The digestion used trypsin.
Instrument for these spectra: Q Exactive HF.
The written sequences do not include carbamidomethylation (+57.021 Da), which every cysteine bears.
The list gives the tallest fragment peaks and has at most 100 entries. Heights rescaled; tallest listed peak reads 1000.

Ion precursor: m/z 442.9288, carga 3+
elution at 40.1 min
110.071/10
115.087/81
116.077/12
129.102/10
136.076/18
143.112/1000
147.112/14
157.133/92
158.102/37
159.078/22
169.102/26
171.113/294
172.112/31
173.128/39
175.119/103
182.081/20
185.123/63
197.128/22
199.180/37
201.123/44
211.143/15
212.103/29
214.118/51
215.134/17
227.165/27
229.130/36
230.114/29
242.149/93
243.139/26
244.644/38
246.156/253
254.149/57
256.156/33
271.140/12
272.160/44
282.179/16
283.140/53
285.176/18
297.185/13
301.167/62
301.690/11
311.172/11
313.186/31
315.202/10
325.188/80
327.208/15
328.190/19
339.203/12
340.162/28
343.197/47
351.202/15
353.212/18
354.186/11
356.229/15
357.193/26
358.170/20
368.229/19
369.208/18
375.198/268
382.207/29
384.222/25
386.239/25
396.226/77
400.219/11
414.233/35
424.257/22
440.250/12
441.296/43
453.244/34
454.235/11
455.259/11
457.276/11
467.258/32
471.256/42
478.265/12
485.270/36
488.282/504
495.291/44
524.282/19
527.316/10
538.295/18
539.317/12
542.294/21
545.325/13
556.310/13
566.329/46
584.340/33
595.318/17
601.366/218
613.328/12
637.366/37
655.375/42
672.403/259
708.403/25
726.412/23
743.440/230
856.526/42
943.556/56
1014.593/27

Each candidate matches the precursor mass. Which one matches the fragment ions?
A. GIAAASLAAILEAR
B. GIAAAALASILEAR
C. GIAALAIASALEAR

Answer: A, GIAAASLAAILEAR.

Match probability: 0.99
Peak labels: b2 at 171.113 | int SL-CO at 173.128 | y1 at 175.119 | int SL at 201.123 | int AAS-H2O at 212.103 | int AAA at 214.118 | y2-NH3 at 229.130 | int AAS at 230.114 | b3 at 242.149 | y4++ at 244.644 | y2 at 246.156 | int ASL-H2O at 254.149 | int ASL at 272.160 | b4 at 313.186 | y6-NH3++ at 328.190 | int AASL at 343.197 | a5 at 356.229 | y3-NH3 at 358.170 | y3 at 375.198 | b5 at 384.222 | b6-H2O at 453.244 | b6 at 471.256 | y4 at 488.282 | b7-H2O at 566.329 | b7 at 584.340 | y5 at 601.366 | b8-H2O at 637.366 | b8 at 655.375 | y6 at 672.403 | b9-H2O at 708.403 | b9 at 726.412 | y7 at 743.440 | y8 at 856.526 | y9 at 943.556 | y10 at 1014.593